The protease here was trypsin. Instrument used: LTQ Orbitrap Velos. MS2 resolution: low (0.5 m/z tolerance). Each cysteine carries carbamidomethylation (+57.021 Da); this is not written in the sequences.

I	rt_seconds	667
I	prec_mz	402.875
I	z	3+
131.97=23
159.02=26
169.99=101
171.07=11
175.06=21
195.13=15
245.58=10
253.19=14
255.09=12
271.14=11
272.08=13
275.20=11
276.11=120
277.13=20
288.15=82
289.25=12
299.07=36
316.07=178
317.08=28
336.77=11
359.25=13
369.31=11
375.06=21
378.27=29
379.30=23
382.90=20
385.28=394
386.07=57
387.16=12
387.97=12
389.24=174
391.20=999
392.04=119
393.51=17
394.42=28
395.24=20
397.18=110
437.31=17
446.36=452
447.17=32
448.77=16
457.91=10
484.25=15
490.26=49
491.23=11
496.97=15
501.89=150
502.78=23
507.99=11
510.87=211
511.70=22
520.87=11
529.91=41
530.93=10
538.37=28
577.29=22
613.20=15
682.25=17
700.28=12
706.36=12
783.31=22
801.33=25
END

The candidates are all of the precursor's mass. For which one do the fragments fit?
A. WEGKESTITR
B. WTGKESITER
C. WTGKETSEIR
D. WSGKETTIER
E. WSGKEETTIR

A

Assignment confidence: confident, 99%
Explained peaks:
175.06 y(1)
276.11 y(2)
389.24 y(3)
490.26 y(4)
577.29 y(5)
446.36 y(8)(2+)
510.87 y(9)(2+)
316.07 b(2)
501.89 y(9)-H2O(2+)
801.33 b(7)-NH3
288.15 a(2)
397.18 precursor-H2O(3+)
491.23 y(4) 13C